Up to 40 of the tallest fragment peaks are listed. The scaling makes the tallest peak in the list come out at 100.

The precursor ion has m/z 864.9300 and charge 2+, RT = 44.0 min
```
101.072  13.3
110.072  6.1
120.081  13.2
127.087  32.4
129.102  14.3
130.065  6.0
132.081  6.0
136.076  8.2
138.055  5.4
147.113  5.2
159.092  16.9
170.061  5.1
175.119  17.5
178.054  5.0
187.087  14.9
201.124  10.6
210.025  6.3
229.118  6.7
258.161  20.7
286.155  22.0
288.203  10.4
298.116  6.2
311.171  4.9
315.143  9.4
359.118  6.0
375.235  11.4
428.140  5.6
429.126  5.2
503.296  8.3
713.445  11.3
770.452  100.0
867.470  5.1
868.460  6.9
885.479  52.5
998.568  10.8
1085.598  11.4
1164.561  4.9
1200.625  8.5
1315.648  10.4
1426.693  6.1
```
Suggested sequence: VWQDDSIN[Deamidated]GPLQSLR
Conf.: confident
Mods: deamidation on N8
Molecular formula: C75H117N21O26
Precursor error: -1.4 ppm
Cleavages seen: 11 of 14
Organism: Homo sapiens
Residues the ladder does not order: V1-W2, G9-L11
Identified fragments: 175.119 [y1], 288.203 [y2], 375.235 [y3], 503.296 [y4], 770.452 [y7], 885.479 [y8], 998.568 [y9], 1085.598 [y10], 1200.625 [y11], 1315.648 [y12], 286.155 [b2], 867.470 [y8-18], 868.460 [y8-17], 1426.693 [y13-17], 258.161 [a2], 201.124 [int(SI)], 229.118 [int(IN[Deamidated])], 315.143 [int(WQ)], 359.118 [int(QDD)], 101.072 [imm Q], 159.092 [imm W]

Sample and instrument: The sample derives from Homo sapiens. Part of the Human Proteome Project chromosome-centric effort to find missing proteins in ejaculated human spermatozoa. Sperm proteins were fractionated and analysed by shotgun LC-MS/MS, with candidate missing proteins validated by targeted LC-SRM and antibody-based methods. Conditions of this sample: material: ejaculated spermatozoa. Digest: trypsin. Fragmentation was done with HCD.